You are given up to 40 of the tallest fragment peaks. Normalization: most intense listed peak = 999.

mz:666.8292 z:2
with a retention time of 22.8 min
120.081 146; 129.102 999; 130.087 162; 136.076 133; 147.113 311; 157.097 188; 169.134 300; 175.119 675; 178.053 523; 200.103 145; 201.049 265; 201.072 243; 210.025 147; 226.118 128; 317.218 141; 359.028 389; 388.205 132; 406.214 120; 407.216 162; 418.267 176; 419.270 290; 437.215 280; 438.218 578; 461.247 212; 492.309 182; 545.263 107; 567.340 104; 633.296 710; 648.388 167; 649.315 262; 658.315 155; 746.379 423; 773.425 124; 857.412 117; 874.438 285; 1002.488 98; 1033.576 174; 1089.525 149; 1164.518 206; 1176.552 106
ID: GVSSQQIGDQTGR
ID confidence: 99%
Other contenders: none
Modified residues: none
Calculated mass: 1331.6430 Da
Matched intensity: 43%
Protein: Uncharacterized protein (GEV33_008912, A0A8J6L9R2)
Location: 830-842
Organism: Tenebrio molitor
Fragment assignments:
- a2, 129.10
- b2, 157.10
- y1, 175.12
- b3-H2O, 226.12
- y4, 461.25
- y10(2+), 545.26
- y6, 633.30
- prec-NH3(2+), 658.32
- y7, 746.38
- y8-NH3, 857.41
- y8, 874.44
- y9, 1002.49
- y10, 1089.53
- y11, 1176.55

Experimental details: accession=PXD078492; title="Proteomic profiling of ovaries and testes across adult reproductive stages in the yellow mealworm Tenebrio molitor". The sample analysed here came from Tenebrio molitor. Sample conditions: material: ovary; time: 1 days post-eclosion. enzyme=trypsin. The measurements used Q Exactive HF as the mass spectrometer and HCD for fragmentation.